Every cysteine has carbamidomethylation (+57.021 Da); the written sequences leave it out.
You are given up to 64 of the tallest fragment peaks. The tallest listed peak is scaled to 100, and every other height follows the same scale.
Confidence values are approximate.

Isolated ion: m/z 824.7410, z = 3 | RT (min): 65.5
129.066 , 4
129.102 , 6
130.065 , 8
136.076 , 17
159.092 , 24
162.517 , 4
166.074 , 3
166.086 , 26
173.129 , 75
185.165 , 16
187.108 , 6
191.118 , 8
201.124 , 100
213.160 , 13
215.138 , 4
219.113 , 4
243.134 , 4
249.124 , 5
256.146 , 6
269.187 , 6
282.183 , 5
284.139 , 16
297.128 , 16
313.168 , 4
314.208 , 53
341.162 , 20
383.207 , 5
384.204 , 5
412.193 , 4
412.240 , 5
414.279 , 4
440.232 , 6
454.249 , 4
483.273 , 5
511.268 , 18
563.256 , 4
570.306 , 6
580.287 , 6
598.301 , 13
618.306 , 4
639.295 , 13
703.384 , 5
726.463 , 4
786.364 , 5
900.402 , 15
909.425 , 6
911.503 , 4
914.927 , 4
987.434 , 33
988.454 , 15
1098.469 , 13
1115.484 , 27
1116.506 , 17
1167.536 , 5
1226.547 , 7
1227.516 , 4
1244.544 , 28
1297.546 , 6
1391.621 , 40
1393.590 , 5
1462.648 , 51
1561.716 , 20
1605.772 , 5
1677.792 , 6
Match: SIIVSAGPWVAFEQSNFRGEMF
Posterior probability: 99%
Modifications: none
Monoisotopic mass: 2471.1944 Da
Precursor mass error: +2.8 ppm
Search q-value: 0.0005
Taxon: Homo sapiens
Measured neutral mass: 2471.201 Da
Order not fixed by the main ion series: S1-I2, V4-W9, R18-E20
Peaks accounted for: y1 +F (166.086); y2 +M (297.128); y5 +RGE (639.295); y6 +F (786.364); y7 +N (900.402); y8 +S (987.434); y9 +Q (1115.484); y10 +E (1244.544); y11 +F (1391.621); y12 +A (1462.648); y13 +V (1561.716); b2 +SI (201.124); b3 +I (314.208); b9 (911.503); y9-17 (1098.469); y10-17 (1227.516); a2 (173.129); internal-AG (129.066); internal-IV-28 (185.165); internal-VS (187.108); internal-AF-28 (191.118); internal-IV (213.160); internal-AF (219.113); internal-PW-28 (256.146); internal-PW (284.139); internal-GPW (341.162); internal-PWV (383.207); internal-GPWV (440.232); internal-PWVA (454.249); Imm-W (159.092)

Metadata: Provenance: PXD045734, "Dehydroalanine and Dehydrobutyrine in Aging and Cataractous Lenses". The sample is from Homo sapiens. Sample conditions: material: lens fiber cells; extract: urea-insoluble fraction; lens region: inner nucleus. Peptides were generated by digestion with trypsin. MS/MS on Q Exactive, fragmentation by HCD.